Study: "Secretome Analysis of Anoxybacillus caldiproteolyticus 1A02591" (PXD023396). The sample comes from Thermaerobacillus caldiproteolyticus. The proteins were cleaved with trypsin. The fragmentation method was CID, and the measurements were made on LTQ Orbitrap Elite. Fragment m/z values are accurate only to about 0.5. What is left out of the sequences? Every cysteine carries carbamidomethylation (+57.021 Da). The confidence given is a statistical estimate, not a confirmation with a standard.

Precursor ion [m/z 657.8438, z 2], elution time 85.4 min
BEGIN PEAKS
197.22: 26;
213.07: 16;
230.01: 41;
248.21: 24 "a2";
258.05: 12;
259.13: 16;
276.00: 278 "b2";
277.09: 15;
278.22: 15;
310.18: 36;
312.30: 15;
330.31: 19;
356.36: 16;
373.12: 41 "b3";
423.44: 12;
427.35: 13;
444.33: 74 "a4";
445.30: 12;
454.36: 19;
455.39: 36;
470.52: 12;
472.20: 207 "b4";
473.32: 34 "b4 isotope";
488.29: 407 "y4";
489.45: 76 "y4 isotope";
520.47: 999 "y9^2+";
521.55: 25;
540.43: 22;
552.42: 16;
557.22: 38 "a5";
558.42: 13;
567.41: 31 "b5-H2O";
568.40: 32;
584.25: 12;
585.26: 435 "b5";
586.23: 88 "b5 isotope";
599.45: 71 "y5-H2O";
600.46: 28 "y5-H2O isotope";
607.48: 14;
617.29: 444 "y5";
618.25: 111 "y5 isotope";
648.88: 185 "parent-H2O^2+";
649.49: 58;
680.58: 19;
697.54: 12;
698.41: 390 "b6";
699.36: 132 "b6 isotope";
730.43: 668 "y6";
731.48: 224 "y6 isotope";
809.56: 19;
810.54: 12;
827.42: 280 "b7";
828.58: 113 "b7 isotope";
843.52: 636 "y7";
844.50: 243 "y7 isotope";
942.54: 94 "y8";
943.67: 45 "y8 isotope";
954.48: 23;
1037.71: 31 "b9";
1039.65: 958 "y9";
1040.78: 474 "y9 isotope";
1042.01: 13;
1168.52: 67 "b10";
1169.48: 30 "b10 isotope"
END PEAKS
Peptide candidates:
1) CDPVLLEPIMK: 99%
Modified residues: only the fixed ones
Chemical formula: C58H99N13O17S2
Calculated mass: 1313.6723 Da
Error: +0.5 ppm
Intensity explained: 93%
From protein: Elongation factor G (fusA, A0A7V9ZAA2)
Position in protein: 595-605
Taxon: Thermaerobacillus caldiproteolyticus
Neutral mass: 1313.673 Da
Residues the ladder does not order: C1-D2, P8-I9